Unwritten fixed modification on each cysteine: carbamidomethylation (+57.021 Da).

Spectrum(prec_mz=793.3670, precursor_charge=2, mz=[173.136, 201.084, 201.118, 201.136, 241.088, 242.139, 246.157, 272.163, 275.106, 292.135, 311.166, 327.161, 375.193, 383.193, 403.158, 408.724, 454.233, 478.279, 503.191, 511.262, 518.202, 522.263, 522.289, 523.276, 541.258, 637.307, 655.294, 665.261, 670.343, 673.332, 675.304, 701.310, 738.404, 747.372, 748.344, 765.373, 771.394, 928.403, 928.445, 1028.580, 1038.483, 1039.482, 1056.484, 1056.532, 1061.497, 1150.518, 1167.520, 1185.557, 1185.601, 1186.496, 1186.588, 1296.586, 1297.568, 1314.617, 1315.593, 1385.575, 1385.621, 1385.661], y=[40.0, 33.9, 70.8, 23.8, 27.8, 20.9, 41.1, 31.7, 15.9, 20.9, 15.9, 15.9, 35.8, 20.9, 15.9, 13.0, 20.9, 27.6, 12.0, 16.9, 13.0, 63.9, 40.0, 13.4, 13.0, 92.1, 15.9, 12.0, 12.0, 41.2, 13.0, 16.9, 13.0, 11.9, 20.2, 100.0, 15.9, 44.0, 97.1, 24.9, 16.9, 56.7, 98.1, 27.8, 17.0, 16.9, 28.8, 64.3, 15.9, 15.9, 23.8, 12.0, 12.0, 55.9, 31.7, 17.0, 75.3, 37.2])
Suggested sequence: SLAEEQYQDFEAR
Assignment confidence: 0.99
PTMs: none; Chemical formula: C68H100N18O26; Theoretical neutral mass: 1584.7056 Da; Intensity explained: 22%; Taxon: Homo sapiens
What each peak is:
| m/z | ion |
|---|---|
| 246.157 | y2 |
| 272.163 | b3 |
| 375.193 | y3 |
| 383.193 | b4-H2O |
| 522.263 | y4 |
| 928.403 | y7 |
| 1038.483 | y8-H2O |
| 1056.484 | y8 |
| 1167.520 | y9-H2O |
| 1385.575 | y11 |

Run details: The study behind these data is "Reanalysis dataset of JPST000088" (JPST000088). Taxon: Homo sapiens. Digestion enzyme: trypsin. Spectra were acquired on TripleTOF 5600.